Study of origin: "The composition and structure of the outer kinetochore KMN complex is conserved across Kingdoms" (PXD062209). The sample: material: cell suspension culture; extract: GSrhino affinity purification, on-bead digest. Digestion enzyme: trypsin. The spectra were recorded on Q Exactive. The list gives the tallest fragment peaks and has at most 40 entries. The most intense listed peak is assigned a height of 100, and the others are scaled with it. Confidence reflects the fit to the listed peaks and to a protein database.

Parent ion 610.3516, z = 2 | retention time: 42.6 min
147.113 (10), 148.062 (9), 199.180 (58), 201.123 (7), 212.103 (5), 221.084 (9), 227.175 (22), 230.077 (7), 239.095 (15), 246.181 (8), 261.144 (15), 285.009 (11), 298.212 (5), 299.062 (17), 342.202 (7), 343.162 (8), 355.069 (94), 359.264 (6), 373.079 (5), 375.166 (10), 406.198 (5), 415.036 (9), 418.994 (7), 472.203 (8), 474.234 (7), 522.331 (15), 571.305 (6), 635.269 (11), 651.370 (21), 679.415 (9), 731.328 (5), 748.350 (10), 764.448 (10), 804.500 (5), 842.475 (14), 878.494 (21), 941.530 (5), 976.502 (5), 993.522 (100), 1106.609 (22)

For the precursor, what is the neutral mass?
1218.689 Da, i.e. (m/z − 1.00728) × 2.

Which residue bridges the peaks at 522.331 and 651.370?
The observed gap, 129.039, agrees with the residue mass of glutamate (E), 129.043.

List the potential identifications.
LLDNIEYLVK
Certainty: firm, 99%

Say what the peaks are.
993.522	y8
199.180	a2
1106.609	y9
227.175	b2
651.370	y5
878.494	y7
522.331	y4
147.113	y1
764.448	y6
472.203	internal DNIE
343.162	internal LDN
246.181	y2
230.077	internal DN
342.202	b3
359.264	y3
406.198	internal IEY
976.502	y8-NH3

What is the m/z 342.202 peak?
The identity of the m/z 342.202 peak is b3: the first 3 residues (LLD), charge 1+.

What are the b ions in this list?
b2 and b3.